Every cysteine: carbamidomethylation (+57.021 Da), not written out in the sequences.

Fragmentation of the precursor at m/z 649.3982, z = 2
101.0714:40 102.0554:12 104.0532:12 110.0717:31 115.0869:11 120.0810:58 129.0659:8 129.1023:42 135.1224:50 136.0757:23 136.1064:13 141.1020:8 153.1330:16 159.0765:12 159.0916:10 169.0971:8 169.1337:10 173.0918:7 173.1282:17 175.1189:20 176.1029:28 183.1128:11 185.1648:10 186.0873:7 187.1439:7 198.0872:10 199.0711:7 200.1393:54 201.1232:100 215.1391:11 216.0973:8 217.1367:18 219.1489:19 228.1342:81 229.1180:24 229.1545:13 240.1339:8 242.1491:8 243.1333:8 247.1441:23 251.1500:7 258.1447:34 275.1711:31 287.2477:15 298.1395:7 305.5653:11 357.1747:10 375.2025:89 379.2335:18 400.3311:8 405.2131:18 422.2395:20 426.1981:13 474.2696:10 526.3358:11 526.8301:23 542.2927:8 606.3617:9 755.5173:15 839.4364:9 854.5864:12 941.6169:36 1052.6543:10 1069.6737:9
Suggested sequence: DLQSVQNLLK(+6.02)K(+6.02)
Match confidence: 99%
Modifications: a heavy SILAC label on K10 and a heavy SILAC label on K11
Molecular formula: C44[13C]12H100N16O18
Theoretical neutral mass: 1296.7804 Da
Intensity explained: 31%
Backbone bonds with an ion: 7 of 10
From protein: Spectrin alpha chain, erythrocytic 1 (Spta1, P08032)
Taxon: Mus musculus
Measured neutral mass: 1296.782 Da
Order not fixed by the main ion series: D1-L2, Q6-L8
Peak annotations:
101.0714 40 Q immonium
102.0554 12 ?
104.0532 12 ?
110.0717 31 ?
115.0869 11 ?
120.0810 58 ?
129.0659 8 ?
129.1023 42 ?
135.1224 50 y1-H2O
136.0757 23 ?
136.1064 13 y1-NH3
141.1020 8 ?
153.1330 16 y1
159.0765 12 ?
159.0916 10 ?
169.0971 8 ?
169.1337 10 ?
173.0918 7 ?
173.1282 17 ?
175.1189 20 ?
176.1029 28 ?
183.1128 11 ?
185.1648 10 ?
186.0873 7 ?
187.1439 7 ?
198.0872 10 ?
199.0711 7 ?
200.1393 54 ?
201.1232 100 a2
215.1391 11 ?
216.0973 8 ?
217.1367 18 ?
219.1489 19 ?
228.1342 81 ?
229.1180 24 b2
229.1545 13 ?
240.1339 8 ?
242.1491 8 ?
243.1333 8 ?
247.1441 23 ?
251.1500 7 ?
258.1447 34 ?
275.1711 31 ?
287.2477 15 y2
298.1395 7 ?
305.5653 11 ?
357.1747 10 b3
375.2025 89 ?
379.2335 18 ?
400.3311 8 y3
405.2131 18 ?
422.2395 20 ?
426.1981 13 b4-H2O
474.2696 10 ?
526.3358 11 y9-H2O++
526.8301 23 y9-NH3++
542.2927 8 ?
606.3617 9 ?
755.5173 15 y6
839.4364 9 ?
854.5864 12 y7
941.6169 36 y8
1052.6543 10 y9-NH3
1069.6737 9 y9

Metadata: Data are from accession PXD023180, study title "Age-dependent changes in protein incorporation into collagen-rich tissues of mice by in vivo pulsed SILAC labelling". The sample derives from Mus musculus. Conditions of this sample: treatment: pulsed SILAC heavy lysine diet. Digestion protease: trypsin. Note that fragmentation was by HCD.